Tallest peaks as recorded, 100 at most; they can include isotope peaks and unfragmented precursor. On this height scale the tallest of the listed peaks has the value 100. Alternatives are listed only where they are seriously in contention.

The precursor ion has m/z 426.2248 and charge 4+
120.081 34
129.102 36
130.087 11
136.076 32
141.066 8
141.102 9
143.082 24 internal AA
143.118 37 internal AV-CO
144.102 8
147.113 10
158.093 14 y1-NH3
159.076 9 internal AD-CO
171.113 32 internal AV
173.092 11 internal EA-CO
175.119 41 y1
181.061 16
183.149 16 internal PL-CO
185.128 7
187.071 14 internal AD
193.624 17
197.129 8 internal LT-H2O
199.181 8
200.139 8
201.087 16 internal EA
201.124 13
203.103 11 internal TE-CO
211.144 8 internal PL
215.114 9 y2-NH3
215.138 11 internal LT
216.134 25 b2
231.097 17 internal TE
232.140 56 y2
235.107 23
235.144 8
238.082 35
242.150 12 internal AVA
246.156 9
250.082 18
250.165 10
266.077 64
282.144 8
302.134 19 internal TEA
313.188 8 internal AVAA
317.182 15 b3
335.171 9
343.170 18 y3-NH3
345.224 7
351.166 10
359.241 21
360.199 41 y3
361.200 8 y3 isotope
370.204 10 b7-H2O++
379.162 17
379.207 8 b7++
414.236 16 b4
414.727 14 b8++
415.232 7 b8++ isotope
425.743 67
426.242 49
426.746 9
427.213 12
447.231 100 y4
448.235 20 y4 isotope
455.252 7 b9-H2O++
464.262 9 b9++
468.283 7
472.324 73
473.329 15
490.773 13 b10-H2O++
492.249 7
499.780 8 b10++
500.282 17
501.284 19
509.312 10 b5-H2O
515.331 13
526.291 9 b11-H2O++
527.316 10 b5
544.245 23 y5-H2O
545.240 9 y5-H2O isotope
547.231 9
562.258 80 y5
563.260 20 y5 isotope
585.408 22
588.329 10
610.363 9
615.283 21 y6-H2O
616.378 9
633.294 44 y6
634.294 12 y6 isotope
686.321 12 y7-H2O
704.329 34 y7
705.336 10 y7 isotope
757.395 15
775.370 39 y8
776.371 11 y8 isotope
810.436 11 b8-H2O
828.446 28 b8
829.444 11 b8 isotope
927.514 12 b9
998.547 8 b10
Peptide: SKTPLTEAVAAADSQGR, probability 99%
Precursor error: +0.5 ppm
Explained intensity: 57%
Backbone bonds with an ion: 14 of 16
Neutral mass: 1700.870 Da

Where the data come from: The sample: organism: Synechococcus; treatment: cyanophage infection. Protease: trypsin. The instrument was Q Exactive, and the fragmentation method was HCD.